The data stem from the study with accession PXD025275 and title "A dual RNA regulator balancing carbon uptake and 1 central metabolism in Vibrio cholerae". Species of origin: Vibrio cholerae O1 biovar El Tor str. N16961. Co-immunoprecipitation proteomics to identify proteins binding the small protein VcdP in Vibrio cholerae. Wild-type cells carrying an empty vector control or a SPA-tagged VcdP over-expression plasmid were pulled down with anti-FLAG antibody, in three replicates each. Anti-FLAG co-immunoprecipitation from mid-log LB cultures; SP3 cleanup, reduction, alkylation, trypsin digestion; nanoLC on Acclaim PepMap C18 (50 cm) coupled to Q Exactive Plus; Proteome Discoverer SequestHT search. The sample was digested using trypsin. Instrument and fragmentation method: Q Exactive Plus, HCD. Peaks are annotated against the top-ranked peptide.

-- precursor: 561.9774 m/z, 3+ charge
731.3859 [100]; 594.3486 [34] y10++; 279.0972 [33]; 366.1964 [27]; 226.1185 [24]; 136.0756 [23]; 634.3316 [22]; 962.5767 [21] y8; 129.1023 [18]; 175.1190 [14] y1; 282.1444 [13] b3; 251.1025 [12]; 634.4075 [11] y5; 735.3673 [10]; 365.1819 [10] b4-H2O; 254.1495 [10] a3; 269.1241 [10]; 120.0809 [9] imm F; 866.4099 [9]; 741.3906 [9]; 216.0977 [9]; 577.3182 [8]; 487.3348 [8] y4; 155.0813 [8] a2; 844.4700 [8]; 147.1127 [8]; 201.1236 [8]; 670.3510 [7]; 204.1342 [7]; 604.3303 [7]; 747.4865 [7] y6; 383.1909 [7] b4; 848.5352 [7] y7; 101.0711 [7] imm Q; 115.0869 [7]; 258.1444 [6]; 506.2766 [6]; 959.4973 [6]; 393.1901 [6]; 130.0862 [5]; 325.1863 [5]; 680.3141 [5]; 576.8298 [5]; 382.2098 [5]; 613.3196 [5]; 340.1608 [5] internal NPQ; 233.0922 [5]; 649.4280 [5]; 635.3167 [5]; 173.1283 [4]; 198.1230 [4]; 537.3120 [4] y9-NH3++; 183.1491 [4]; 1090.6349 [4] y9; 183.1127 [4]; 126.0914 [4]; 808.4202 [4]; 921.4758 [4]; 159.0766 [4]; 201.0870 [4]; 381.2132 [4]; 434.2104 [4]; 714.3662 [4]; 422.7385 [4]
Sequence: [Gln->pyro-Glu]-QAVTNPQNTLFAIKR
Certainty: 0.99
Calculated monoisotopic mass: 1682.9104 Da; Error: -0.0 ppm; Bonds covered: 10 of 14; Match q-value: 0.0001; Protein match: Chaperone protein DnaK (dnaK, O34241); Position in protein: 56-70; Precursor neutral mass: 1682.910 Da